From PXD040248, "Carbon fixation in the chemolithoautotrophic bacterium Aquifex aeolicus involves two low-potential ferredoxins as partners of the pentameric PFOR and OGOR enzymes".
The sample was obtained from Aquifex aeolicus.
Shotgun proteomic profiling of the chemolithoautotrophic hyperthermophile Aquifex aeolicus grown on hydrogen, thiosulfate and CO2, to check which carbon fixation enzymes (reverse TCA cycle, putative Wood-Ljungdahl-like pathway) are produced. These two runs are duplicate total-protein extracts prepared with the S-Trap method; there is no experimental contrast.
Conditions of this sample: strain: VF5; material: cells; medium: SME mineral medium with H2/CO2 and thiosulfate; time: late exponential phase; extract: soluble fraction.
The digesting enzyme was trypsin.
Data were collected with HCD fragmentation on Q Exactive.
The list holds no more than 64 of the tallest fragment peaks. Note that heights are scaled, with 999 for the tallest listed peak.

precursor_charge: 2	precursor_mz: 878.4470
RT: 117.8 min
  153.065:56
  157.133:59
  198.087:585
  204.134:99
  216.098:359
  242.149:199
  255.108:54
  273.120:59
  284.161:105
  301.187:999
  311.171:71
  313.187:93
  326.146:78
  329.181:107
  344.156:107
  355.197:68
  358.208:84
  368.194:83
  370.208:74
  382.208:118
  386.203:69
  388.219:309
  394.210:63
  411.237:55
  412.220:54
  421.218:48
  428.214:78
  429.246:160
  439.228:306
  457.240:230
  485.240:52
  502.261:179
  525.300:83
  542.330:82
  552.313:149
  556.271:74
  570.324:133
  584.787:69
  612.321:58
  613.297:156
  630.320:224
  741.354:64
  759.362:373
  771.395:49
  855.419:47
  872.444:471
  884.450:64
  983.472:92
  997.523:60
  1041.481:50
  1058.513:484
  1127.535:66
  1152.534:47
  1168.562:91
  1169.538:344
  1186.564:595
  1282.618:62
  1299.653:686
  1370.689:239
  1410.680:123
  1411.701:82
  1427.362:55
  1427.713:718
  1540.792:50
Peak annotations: 204.134 [y2], 301.187 [y3], 388.219 [y4], 502.261 [y5], 630.320 [y6], 759.362 [y7], 872.444 [y8], 1058.513 [y9], 1186.564 [y10], 1299.653 [y11], 1370.689 [y12], 1427.713 [y13], 1540.792 [y14], 216.098 [b3], 329.181 [b4], 386.203 [b5], 457.240 [b6], 570.324 [b7], 884.450 [b9], 997.523 [b10], 284.161 [y3-17], 370.208 [y4-18], 485.240 [y5-17], 613.297 [y6-17], 741.354 [y7-18], 855.419 [y8-17], 428.214 [y8-17^2+], 1041.481 [y9-17], 1168.562 [y10-18], 1169.538 [y10-17], 584.787 [y10-18^2+], 1282.618 [y11-17], 1410.680 [y13-17], 198.087 [b3-18], 311.171 [b4-18], 368.194 [b5-18], 439.228 [b6-18], 552.313 [b7-18], 358.208 [a5], 429.246 [a6], 542.330 [a7], 242.149 [LQ internal], 313.187 [ALQ internal]
Suggested sequence: GSALGALQE[+57.0215]LEQNSPGK
Confidence: 90%
Other contenders: -
Modifications: carbamidomethylation on E9 | Precursor mass error: -0.3 ppm | Intensity explained: 87% | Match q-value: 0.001 | Protein match: Elongation factor Tu (tufA, O66429) | Protein positions: 177-193 | Taxon: Aquifex aeolicus